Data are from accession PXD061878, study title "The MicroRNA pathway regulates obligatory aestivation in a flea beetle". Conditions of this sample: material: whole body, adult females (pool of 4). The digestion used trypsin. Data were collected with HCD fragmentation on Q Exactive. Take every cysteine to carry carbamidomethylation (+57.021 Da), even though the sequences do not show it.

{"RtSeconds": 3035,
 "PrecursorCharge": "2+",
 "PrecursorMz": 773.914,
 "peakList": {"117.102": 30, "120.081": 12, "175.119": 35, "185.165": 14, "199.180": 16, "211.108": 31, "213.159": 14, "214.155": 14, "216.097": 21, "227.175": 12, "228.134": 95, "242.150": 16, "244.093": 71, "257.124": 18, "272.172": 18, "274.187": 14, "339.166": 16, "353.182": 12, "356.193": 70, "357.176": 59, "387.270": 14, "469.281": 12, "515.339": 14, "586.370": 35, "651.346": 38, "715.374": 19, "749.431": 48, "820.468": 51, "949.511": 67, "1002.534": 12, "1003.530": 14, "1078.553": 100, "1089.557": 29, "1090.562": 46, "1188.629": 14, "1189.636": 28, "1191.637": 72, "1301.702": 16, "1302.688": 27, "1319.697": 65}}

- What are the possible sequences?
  {"VQQLEEAYAQLVR": "firm"}

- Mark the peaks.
  175.119: y1 | 185.165: int LV-CO | 211.108: b2-NH3 | 213.159: int LV | 214.155: int QL-CO | 228.134: b2 | 242.150: int QL | 257.124: int QQ | 274.187: y2 | 339.166: b3-NH3 | 356.193: b3 | 387.270: y3 | 469.281: b4 | 586.370: y5 | 651.346: y11-H2O++ | 715.374: y12-H2O++ | 749.431: y6 | 820.468: y7 | 949.511: y8 | 1078.553: y9 | 1191.637: y10 | 1319.697: y11

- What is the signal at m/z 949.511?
  The peak at m/z 949.511 belongs to y8, i.e. the last 8 residues (EAYAQLVR), charge 1+.

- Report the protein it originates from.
  Spectrin beta chain (PSYICH_LOCUS1264, A0A9P0CIG6), residues 609 to 621.

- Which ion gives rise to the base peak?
  Ion y9 is the peak at m/z 1078.553: the last 9 residues (EEAYAQLVR), charge 1+.

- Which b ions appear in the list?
  b2, b3 and b4.